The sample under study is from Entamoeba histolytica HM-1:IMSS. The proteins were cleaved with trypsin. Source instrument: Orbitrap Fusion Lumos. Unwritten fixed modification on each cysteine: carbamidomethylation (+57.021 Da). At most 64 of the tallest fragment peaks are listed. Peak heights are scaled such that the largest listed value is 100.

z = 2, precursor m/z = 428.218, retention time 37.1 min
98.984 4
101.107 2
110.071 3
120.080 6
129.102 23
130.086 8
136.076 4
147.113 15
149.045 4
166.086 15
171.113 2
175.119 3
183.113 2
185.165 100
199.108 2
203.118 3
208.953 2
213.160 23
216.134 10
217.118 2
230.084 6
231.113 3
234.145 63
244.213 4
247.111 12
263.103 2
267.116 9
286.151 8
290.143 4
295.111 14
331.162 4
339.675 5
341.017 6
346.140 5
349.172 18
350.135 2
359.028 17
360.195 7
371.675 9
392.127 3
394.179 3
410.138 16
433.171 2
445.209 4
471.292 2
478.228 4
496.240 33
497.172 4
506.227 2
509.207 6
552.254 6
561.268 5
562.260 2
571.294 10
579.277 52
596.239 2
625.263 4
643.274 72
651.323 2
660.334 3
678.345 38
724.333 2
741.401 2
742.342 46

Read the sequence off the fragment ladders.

The precursor's neutral mass is 854.421 Da, given m/z 428.218 and charge 2+.

y ladder, read from the C-terminal end, beginning with water plus a proton (19.018):
y1 147.113: +128.095 = K
y2 234.145: +87.032 = S
y3 349.172: +115.027 = D
y4 496.240: +147.068 = F
y5 643.274: +147.034 = M(+15.99)
y6 742.342: +99.068 = V
Last y ion to MH+: 113.09 = L/I

b ions, from the N-terminus, starting at a proton (1.007):
b2 213.160: +212.153 = possibly L/I + V (order not shown)
b3 360.195: +147.035 = M(+15.99)

The peptide comes out as IVM(ox)FDSK, calculated mass 854.421 Da. The steps do not tell L from I, so the letters chosen there are not shown by the ladders.

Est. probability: 99%
Peaks accounted for:
| m/z | ion |
|---|---|
| 101.107 | Imm-K |
| 120.080 | Imm-F |
| 129.102 | y1-H2O |
| 130.086 | y1-NH3 |
| 147.113 | y1 |
| 185.165 | a2 |
| 213.160 | b2 |
| 216.134 | y2-H2O |
| 217.118 | y2-NH3 |
| 234.145 | y2 |
| 247.111 | internal VM(ox) |
| 263.103 | internal FD |
| 267.116 | internal M(ox)F-CO |
| 295.111 | internal M(ox)F |
| 331.162 | y3-H2O |
| 339.675 | y6-CH4SO++ |
| 349.172 | y3 |
| 350.135 | internal FDS |
| 360.195 | b3 |
| 371.675 | y6++ |
| 394.179 | internal VM(ox)F |
| 410.138 | internal M(ox)FD |
| 478.228 | y4-H2O |
| 496.240 | y4 |
| 497.172 | internal M(ox)FDS |
| 509.207 | internal VM(ox)FD |
| 579.277 | y5-CH4SO |
| 625.263 | y5-H2O |
| 643.274 | y5 |
| 678.345 | y6-CH4SO |
| 724.333 | y6-H2O |
| 742.342 | y6 |